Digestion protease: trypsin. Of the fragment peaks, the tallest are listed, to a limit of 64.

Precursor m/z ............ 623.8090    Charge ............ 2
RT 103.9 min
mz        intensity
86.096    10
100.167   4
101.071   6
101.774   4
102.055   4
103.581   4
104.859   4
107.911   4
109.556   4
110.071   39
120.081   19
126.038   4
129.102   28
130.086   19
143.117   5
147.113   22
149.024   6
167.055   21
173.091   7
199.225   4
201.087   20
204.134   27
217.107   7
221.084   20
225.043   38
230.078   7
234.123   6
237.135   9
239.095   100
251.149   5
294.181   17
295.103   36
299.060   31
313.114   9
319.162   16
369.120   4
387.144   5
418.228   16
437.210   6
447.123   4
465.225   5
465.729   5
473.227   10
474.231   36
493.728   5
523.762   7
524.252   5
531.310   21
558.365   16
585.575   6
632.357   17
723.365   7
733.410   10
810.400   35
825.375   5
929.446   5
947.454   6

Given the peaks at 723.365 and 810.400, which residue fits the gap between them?
The residue matching the gap of 87.035 is serine (S), residue mass 87.032.

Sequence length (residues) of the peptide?
Number of residues: 11.

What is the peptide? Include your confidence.
AEVHSATEQFK [99%]

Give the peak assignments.
y1 (147.113) | y2 (294.181) | y6 (723.365) | y7 (810.400) | y8 (947.454) | y8^2+ (474.231) | y9^2+ (523.762) | b2 (201.087) | b4 (437.210) | b5 (524.252) | b8 (825.375) | y1-H2O (129.102) | y1-NH3 (130.086) | y8-H2O (929.446) | y8-H2O^2+ (465.225) | a2 (173.091) | Q immonium (101.071) | E immonium (102.055) | H immonium (110.071) | F immonium (120.081) | y8-H2O^2+ isotope (465.729)

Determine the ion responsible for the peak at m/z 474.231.
The peak at m/z 474.231 belongs to y8^2+, i.e. the last 8 residues (HSATEQFK), charge 2+.

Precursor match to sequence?
From the calculated m/z, 623.8068, an error of +3.6 ppm follows.

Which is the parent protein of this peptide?
NADH-quinone oxidoreductase subunit I (nuoI, O25858, Helicobacter pylori), residues 13 to 23.

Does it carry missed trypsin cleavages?
Missed cleavages: none.